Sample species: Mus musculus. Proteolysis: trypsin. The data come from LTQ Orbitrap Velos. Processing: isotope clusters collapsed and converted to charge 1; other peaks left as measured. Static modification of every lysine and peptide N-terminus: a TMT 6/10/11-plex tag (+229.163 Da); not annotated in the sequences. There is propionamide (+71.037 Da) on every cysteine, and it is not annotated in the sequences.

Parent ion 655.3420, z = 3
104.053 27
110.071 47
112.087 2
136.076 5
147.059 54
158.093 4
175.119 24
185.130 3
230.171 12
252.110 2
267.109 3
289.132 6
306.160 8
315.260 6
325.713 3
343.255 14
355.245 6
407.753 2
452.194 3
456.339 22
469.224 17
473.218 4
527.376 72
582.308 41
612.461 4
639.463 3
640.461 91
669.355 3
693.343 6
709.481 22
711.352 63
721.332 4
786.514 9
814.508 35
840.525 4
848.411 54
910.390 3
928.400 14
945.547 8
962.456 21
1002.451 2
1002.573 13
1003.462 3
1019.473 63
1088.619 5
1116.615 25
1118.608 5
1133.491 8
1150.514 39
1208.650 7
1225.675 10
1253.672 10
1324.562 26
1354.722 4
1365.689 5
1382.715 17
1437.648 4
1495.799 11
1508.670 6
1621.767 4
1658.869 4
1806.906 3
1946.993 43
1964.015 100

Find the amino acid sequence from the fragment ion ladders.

Precursor neutral mass is 1963.004 Da (m/z 655.3420, charge state 3+).

y ions read from the C-terminal end; the starting point is water plus a proton (19.018):
y1 175.119: +156.101 = R
y2 306.160: +131.041 = M
y3 469.224: +163.064 = Y
y4 582.308: +113.084 = L/I
y5 711.352: +129.044 = E
y6 848.411: +137.059 = H
y7 962.456: +114.045 = N
y8 1019.473: +57.017 = G
y9 1150.514: +131.041 = M
y10 1324.562: +174.048 = C(+71.04)
y11 1437.648: +113.086 = L/I
y13 1621.767: +184.119 = a gap that could be A + L/I
What is left from the last y ion to MH+: 342.24 = L/I with the terminal +229.16

The b ions, taken from the N-terminus, build up from a proton (1.007):
b1 343.255: +342.248 = L/I with the terminal +229.16
b2 456.339: +113.084 = L/I
b3 527.376: +71.037 = A
b4 640.461: +113.085 = L/I
b5 814.508: +174.047 = C(+71.04)
b6 945.547: +131.039 = M
b7 1002.573: +57.026 = G
b8 1116.615: +114.042 = N
b9 1253.672: +137.057 = H
b10 1382.715: +129.043 = E
b11 1495.799: +113.084 = L/I
b12 1658.869: +163.070 = Y
Gap from the last b ion to MH+ - H2O: 287.13 = a gap that could be C(+71.04) + L/I, or M + R, or T + W

The peptide ILALCMGNHELYMR is the match, with a theoretical mass of 1963.004 Da. Note that the steps do not separate L from I.

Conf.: 99%
Marked peaks: y1 at 175.119, y2 at 306.160, y3 at 469.224, y4 at 582.308, y5 at 711.352, y6 at 848.411, y7 at 962.456, y8 at 1019.473, y9 at 1150.514, y10 at 1324.562, y11 at 1437.648, y13 at 1621.767, b1 at 343.255, b2 at 456.339, b3 at 527.376, b4 at 640.461, b5 at 814.508, b6 at 945.547, b7 at 1002.573, b8 at 1116.615, b9 at 1253.672, b10 at 1382.715, b11 at 1495.799, b12 at 1658.869, y1-NH3 at 158.093, y2-NH3 at 289.132, y3-NH3 at 452.194, y5-H2O at 693.343, y7-NH3(2+) at 473.218, y8-NH3 at 1002.451, y9-NH3 at 1133.491, b10-NH3 at 1365.689, a1 at 315.260, a5 at 786.514, a8 at 1088.619, a9 at 1225.675, a10 at 1354.722, parent at 1964.015, int. LA at 185.130, int. NH at 252.110, int. HE at 267.109, imm(M) at 104.053, imm(H) at 110.071, imm(R-NH3) at 112.087, imm(Y) at 136.076, whole tag at 230.171, y8-NH3 iso1 at 1003.462